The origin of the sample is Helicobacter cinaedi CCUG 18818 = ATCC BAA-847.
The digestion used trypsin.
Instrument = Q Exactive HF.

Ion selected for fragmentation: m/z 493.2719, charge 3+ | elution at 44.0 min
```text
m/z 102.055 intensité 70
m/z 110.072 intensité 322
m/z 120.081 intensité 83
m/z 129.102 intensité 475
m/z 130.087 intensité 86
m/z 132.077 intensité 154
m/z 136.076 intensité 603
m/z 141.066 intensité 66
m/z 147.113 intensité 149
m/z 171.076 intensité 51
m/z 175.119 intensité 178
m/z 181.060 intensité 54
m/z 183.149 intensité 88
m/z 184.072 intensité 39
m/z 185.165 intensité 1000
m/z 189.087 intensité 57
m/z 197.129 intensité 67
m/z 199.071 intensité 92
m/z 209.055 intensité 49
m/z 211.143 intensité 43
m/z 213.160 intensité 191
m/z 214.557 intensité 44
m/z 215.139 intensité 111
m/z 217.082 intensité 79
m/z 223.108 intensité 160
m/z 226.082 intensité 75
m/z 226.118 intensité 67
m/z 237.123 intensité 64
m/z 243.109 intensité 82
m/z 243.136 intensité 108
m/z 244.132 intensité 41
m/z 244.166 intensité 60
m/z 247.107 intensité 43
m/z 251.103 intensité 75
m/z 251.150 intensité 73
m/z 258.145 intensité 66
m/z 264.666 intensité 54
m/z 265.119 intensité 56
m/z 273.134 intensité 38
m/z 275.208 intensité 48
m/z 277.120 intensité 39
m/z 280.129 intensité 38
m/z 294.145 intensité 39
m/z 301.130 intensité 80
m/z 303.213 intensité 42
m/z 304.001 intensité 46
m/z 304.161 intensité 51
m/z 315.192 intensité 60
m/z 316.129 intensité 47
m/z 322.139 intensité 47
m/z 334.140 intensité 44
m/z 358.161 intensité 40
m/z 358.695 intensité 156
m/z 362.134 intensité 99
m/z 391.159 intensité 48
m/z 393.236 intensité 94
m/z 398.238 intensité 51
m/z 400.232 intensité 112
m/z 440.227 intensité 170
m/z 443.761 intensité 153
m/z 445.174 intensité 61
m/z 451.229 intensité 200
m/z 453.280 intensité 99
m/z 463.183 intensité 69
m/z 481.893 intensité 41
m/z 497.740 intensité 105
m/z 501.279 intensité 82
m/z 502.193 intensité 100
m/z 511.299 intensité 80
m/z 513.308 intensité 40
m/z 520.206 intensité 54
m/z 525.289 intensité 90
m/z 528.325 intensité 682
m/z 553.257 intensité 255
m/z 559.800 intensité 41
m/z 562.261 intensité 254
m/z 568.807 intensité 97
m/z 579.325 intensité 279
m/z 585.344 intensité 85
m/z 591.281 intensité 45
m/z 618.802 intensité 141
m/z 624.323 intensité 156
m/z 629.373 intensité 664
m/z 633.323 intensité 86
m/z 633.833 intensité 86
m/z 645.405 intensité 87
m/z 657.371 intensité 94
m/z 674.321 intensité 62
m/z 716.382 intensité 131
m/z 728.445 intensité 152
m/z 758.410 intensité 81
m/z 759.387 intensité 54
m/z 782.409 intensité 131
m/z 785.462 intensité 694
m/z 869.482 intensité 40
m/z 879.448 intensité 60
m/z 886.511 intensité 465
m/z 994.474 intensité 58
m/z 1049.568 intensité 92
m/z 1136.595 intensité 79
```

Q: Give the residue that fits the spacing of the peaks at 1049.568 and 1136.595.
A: The gap amounts to 87.027; the matching residue is serine (S) at residue mass 87.032.

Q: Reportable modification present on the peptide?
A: No, nothing to report.

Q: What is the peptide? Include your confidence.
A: VIESYTGVTPQRK, 99%

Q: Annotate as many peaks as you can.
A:
ion	m/z
a(2)	185.165
y(7)	785.462
y(4)	528.325
y(5)	629.373
imm(Y)	136.076
y(1)-H2O	129.102
y(8)	886.511
b(2)	213.160
int(SY-CO)	223.108
y(11)-H2O^2	624.323
y(8)^2	443.761
y(6)	728.445
y(1)	147.113
int(IE-CO)	215.139
int(IE)	243.136
y(10)^2	568.807
y(7)^2	393.236
int(ES-H2O)	199.071
y(9)	1049.568
y(9)^2	525.289
y(1)-NH3	130.087
y(11)^2	633.323
y(4)-NH3	511.299
y(10)	1136.595
int(ES)	217.082
int(SY)	251.103
imm(E)	102.055
int(PQ)	226.118
int(TGV)	258.145
int(YT-CO)	237.123
y(5)^2	315.192
int(ES-CO)	189.087
int(YT)	265.119
y(4)^2	264.666
int(YTG)	322.139
int(YT-H2O)	247.107
y(2)	303.213
y(10)-H2O^2	559.800
y(8)-NH3	869.482
Apparently also in the isolation window: NQIEDYHKFER (3+), giving y(1) 175.119, b(2) 243.109, y(2) 304.161, y(3) 451.229, y(4) 579.325, y(5) 716.382, y(6) 879.448, y(7) 994.474